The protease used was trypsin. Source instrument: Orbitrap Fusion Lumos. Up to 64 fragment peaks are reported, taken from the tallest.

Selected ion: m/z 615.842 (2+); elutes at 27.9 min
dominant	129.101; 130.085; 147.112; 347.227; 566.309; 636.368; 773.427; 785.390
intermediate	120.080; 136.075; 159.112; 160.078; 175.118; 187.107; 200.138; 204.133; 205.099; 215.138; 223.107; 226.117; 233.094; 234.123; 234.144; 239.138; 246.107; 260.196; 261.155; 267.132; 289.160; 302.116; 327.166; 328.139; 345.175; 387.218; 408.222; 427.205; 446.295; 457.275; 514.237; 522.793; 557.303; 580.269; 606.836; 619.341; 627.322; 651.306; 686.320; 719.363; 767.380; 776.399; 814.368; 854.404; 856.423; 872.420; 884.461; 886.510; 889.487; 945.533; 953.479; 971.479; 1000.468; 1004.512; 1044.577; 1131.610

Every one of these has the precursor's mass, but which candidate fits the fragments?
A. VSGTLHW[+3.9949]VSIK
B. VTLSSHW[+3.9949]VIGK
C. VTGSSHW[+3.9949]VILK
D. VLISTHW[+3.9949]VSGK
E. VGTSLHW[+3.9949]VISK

A - VSGTLHW[+3.9949]VSIK. Tally of matched b and y ions: 16 for A, 4 for B, 7 for C, 4 for D and 13 for E.

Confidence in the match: 0.90
Assigned peaks: 129.101 = y1-H2O+, 147.112 = y1+, 773.427 = y6+, 566.309 = y10++, 130.085 = y1-NH3+, 636.368 = y5+, 785.390 = b7+, 347.227 = y3+, 1131.610 = y10+, 159.112 = a2+, 1044.577 = y9+, 187.107 = b2+, 886.510 = y7+, 387.218 = y6++, 522.793 = y9++, 446.295 = y4+, 289.160 = b6-H2O++, 260.196 = y2+, 953.479 = b9-H2O+, 226.117 = b3-H2O+, 557.303 = y10-H2O++, 767.380 = b7-H2O+, 328.139 = HW[+3.9949] internal, 246.107 = SGT internal, 619.341 = y5-NH3+, 427.205 = HW[+3.9949]V internal, 345.175 = b4+, 215.138 = TL internal, 884.461 = b8+, 606.836 = precursor-H2O++, 327.166 = b4-H2O+, 514.237 = HW[+3.9949]VS internal